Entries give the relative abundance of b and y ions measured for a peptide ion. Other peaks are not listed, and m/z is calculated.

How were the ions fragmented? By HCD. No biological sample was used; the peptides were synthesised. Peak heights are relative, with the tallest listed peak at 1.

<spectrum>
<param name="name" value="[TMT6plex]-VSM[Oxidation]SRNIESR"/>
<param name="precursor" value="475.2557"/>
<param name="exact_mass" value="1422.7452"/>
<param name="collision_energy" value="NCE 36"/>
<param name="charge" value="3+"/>
<mass>175.119 262.151 329.239 387.714 391.194 403.723 416.271 431.230 460.745 504.278 548.264 563.306 581.808 618.321 625.324 650.338</mass>
<y>0.280 1.000 0.130 0.160 0.220 0.030 0.150 0.100 0.130 0.150 0.020 0.060 0.170 0.280 0.030 0.030</y>
<ann>"y1" "y2" "b1" "y6^2" "y3" "b5^2" "b2" "y7^2" "b6^2" "y4" "y9^2" "b3" "b8^2" "y5" "b9^2" "b4"</ann>
</spectrum>

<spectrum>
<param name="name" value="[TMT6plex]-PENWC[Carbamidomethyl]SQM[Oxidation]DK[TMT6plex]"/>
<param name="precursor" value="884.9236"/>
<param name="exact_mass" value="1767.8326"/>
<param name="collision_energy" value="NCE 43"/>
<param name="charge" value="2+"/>
<mass>327.223 376.276 456.266 491.303 570.308 756.388 853.429 916.418 1003.451 1131.509</mass>
<y>0.030 1.000 0.600 0.230 0.600 0.250 0.080 0.150 0.090 0.060</y>
<ann>"b1" "y1" "b2" "y2" "b3" "b4" "y5" "b5" "b6" "b7"</ann>
</spectrum>

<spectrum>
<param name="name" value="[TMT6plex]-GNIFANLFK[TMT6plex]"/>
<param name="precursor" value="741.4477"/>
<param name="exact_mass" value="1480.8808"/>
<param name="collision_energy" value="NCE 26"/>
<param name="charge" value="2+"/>
<mass>287.192 376.276 401.235 514.319 523.344 636.428 661.387 732.424 750.471 821.508 846.467 959.551 968.577 1081.661 1106.620 1195.704</mass>
<y>0.160 0.590 0.250 0.580 0.450 0.240 0.340 1.000 0.290 0.450 0.270 0.360 0.810 0.180 0.310 0.120</y>
<ann>"b1" "y1" "b2" "b3" "y2" "y3" "b4" "b5" "y4" "y5" "b6" "b7" "y6" "y7" "b8" "y8"</ann>
</spectrum>

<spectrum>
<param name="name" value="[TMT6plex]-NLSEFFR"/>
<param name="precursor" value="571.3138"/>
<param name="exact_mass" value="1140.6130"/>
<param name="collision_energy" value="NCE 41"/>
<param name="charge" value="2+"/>
<mass>175.119 322.187 344.213 457.297 469.256 544.329 598.298 673.372 685.330 798.414 820.440</mass>
<y>0.670 0.100 0.400 0.270 0.290 0.360 0.050 1.000 0.150 0.130 0.300</y>
<ann>"y1" "y2" "b1" "b2" "y3" "b3" "y4" "b4" "y5" "y6" "b5"</ann>
</spectrum>

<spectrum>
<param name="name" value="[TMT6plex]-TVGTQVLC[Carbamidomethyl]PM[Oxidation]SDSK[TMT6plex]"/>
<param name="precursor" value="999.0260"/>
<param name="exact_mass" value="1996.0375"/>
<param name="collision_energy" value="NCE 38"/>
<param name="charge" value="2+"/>
<mass>331.218 376.276 430.286 463.308 487.308 578.335 588.355 665.367 716.414 815.482 909.455 928.567 1069.486 1088.597 1182.570</mass>
<y>0.620 0.250 0.360 1.000 0.200 0.150 0.230 0.150 0.530 0.370 0.060 0.230 0.020 0.100 0.010</y>
<ann>"b1" "y1" "b2" "y2" "b3" "y3" "b4" "y4" "b5" "b6" "y6" "b7" "y7" "b8" "y8"</ann>
</spectrum>

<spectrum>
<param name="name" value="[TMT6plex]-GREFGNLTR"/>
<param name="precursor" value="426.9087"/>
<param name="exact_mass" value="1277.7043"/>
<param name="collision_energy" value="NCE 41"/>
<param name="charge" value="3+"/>
<mass>175.119 222.150 276.167 286.671 287.192 360.206 388.716 389.251 443.293 445.738 502.280 503.294 552.804 560.315 707.383 776.425 836.426 890.468</mass>
<y>1.000 0.280 0.270 0.090 0.140 0.040 0.160 0.170 0.020 0.730 0.030 0.160 0.040 0.520 0.240 0.040 0.160 0.130</y>
<ann>"y1" "b2^2" "y2" "b3^2" "b1" "b4^2" "b5^2" "y3" "b2" "b6^2" "b7^2" "y4" "b8^2" "y5" "y6" "b5" "y7" "b6"</ann>
</spectrum>

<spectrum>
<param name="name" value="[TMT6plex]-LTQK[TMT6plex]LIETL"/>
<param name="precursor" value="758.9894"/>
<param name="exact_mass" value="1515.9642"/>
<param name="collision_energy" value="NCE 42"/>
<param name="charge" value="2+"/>
<mass>132.102 233.150 343.254 444.302 465.313 521.855 572.361 578.397 642.918 693.442 929.618 945.618 1042.703 1073.677 1174.724</mass>
<y>0.050 0.070 0.570 0.300 1.000 0.990 0.300 0.450 0.440 0.070 0.050 0.070 0.040 0.020 0.080</y>
<ann>"y1" "y2" "b1" "b2" "b4^2" "b5^2" "b3" "b6^2" "b7^2" "b8^2" "b4" "y6" "b5" "y7" "y8"</ann>
</spectrum>

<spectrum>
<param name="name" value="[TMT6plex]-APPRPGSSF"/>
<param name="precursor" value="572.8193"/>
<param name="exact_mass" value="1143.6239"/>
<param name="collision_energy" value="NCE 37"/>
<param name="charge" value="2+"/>
<mass>166.086 253.118 301.207 326.211 398.260 403.248 422.719 446.764 490.280 494.225 650.326 651.414 747.378 844.431</mass>
<y>0.070 0.090 0.590 0.160 0.080 0.020 0.040 0.030 0.090 0.250 0.040 0.020 0.120 1.000</y>
<ann>"y1" "y2" "b1" "b4^2" "b2" "b6^2" "y8^2" "b7^2" "b8^2" "y5" "y6" "b4" "y7" "y8"</ann>
</spectrum>

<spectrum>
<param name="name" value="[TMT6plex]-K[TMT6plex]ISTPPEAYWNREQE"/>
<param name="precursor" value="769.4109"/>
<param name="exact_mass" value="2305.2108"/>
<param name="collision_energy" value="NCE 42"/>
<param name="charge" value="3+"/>
<mass>148.060 276.119 294.218 350.760 394.276 444.800 493.326 561.263 587.428 606.374 641.892 675.306 700.512 787.544 861.385 888.592 1024.448 1095.485 1224.528 1321.581 1418.634</mass>
<y>0.070 0.050 0.570 0.300 1.000 0.550 0.050 0.120 0.710 0.400 0.320 0.170 0.180 0.250 0.300 0.170 0.170 0.420 0.170 0.360 0.270</y>
<ann>"y1" "y2" "b1^2" "b2^2" "b3^2" "b4^2" "b5^2" "y4" "b1" "b7^2" "b8^2" "y5" "b2" "b3" "y6" "b4" "y7" "y8" "y9" "y10" "y11"</ann>
</spectrum>

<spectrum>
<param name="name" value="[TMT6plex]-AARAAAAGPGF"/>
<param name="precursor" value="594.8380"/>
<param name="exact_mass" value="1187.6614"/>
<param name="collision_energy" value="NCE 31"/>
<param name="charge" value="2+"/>
<mass>166.086 223.108 301.207 320.160 335.714 371.232 372.244 377.182 406.751 435.261 448.219 483.788 512.298 519.256 528.346 670.420 741.457 812.494 817.432 869.515 888.469 1023.590</mass>
<y>0.070 0.050 0.100 1.000 0.070 0.150 0.030 0.560 0.260 0.440 0.100 0.380 0.840 0.040 0.050 0.060 0.120 0.250 0.030 0.370 0.090 0.040</y>
<ann>"y1" "y2" "b1" "y3" "b5^2" "b6^2" "b2" "y4" "b7^2" "b8^2" "y5" "b9^2" "b10^2" "y6" "b3" "b5" "b6" "b7" "y9" "b8" "y10" "b10"</ann>
</spectrum>

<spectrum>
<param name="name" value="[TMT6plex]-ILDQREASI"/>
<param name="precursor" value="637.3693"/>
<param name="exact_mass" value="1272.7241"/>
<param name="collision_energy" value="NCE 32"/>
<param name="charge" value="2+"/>
<mass>132.102 219.134 343.254 428.266 456.338 492.787 528.306 571.365 571.822 575.315 699.424 703.373 818.400 931.484</mass>
<y>0.020 0.070 0.140 0.080 0.070 0.050 0.050 1.000 0.100 0.020 0.030 0.690 0.030 0.070</y>
<ann>"y1" "y2" "b1" "b5^2" "b2" "b6^2" "b7^2" "b3" "b8^2" "y5" "b4" "y6" "y7" "y8"</ann>
</spectrum>